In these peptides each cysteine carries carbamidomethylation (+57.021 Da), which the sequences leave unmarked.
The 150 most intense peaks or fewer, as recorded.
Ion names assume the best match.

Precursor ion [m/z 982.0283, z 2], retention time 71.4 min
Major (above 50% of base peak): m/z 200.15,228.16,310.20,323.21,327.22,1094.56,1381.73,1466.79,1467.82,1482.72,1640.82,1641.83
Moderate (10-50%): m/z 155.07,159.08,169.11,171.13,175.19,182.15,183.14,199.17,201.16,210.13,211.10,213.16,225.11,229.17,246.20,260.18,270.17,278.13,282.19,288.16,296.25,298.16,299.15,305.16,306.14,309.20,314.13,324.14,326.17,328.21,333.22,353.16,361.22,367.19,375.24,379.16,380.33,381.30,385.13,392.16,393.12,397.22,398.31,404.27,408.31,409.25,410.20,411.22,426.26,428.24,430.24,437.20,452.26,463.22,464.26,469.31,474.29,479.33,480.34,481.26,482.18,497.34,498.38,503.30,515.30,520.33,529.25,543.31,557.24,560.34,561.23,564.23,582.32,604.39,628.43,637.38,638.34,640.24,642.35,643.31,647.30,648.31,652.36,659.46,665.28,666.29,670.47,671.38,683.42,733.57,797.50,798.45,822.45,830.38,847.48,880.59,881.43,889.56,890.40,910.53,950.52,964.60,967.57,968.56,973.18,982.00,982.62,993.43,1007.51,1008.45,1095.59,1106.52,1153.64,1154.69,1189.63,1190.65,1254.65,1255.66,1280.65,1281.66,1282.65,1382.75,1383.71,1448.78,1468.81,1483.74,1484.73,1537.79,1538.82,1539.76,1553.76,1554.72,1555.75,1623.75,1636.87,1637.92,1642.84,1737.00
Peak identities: 260.18 [y2] | 361.22 [y3] | 474.29 [y4] | 637.38 [y5] | 797.50 [y6] | 910.53 [y7] | 967.57 [y8] | 1153.64 [y9] | 1254.65 [y10] | 1466.79 [y12] | 1537.79 [y13] | 1636.87 [y14] | 228.16 [b2] | 327.22 [b3] | 426.26 [b4] | 497.34 [b5] | 950.52 [y8-NH3] | 1448.78 [y12-H2O] | 210.13 [b2-H2O] | 309.20 [b3-H2O] | 310.20 [b3-NH3] | 408.31 [b4-H2O] | 409.25 [b4-NH3] | 479.33 [b5-H2O] | 200.15 [a2] | 299.15 [a3] | 398.31 [a4] | 469.31 [a5] | 973.18 [precursor-H2O(2+)] | 159.08 [immonium W] | 798.45 [y6+i] | 968.56 [y8+i] | 1154.69 [y9+i] | 1255.66 [y10+i] | 1467.82 [y12+i] | 1538.82 [y13+i] | 1637.92 [y14+i]
Best hit: QVVVAPDTWGICYLTLK - 0.99
Mods: only the fixed ones
Molecular formula: C91H143N21O25S
Theoretical neutral mass: 1962.0285 Da
Explained intensity: 34%
Source protein: DNA-directed DNA polymerase (Tb11.02.0770, Q386I5)
Observed mass: 1962.042 Da
Order not shown by the fragments: Q1-V2, P6-D7, L16-K17

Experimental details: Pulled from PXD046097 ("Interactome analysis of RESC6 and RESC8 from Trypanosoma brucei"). The specimen is from Trypanosoma brucei. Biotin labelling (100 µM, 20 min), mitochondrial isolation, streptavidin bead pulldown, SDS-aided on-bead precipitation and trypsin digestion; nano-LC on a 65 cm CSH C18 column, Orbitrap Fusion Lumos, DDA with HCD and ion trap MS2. Sample details: strain: procyclic form 29-13; material: mitochondrial extract; extract: streptavidin pulldown of biotinylated proteins; genotype: RESC8-TurboID, RESC14 RNAi. The protein sample was treated with trypsin for digestion. The peptide ions were fragmented by HCD; the mass spectrometer was Orbitrap Fusion Lumos. Expect fragment mass errors of up to 0.5 m/z.